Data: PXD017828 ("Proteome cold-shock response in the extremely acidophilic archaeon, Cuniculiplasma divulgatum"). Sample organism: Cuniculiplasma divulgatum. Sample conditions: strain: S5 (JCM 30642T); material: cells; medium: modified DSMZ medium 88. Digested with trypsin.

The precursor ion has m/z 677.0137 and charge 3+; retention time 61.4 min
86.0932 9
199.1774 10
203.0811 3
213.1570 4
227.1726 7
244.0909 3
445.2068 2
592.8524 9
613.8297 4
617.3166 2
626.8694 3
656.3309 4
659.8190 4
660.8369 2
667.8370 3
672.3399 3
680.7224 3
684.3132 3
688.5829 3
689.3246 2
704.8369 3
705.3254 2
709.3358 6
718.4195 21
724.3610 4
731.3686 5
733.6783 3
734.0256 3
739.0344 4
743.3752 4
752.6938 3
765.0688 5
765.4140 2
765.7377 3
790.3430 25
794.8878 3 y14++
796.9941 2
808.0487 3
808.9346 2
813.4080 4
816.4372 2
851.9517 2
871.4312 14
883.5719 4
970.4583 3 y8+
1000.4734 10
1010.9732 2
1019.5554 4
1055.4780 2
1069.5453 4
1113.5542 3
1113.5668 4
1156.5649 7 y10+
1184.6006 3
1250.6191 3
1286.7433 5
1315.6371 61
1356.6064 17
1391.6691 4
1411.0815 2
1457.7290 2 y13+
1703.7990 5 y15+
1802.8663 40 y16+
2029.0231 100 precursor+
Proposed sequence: LIVDMSTISVEQSLDNHK
Certainty: 90%
Lower-ranked matches: none
Calculated mass: 2028.0198 Da | Mass error: -0.2 ppm | Bond coverage: 6 of 17 | Protein match: Beta-hydroxyacid dehydrogenase (CPM_1841, A0A1N5WPM4) | Taxon: Cuniculiplasma divulgatum | Stretches of unproven order: S6-I8, S9-V10, E11-K18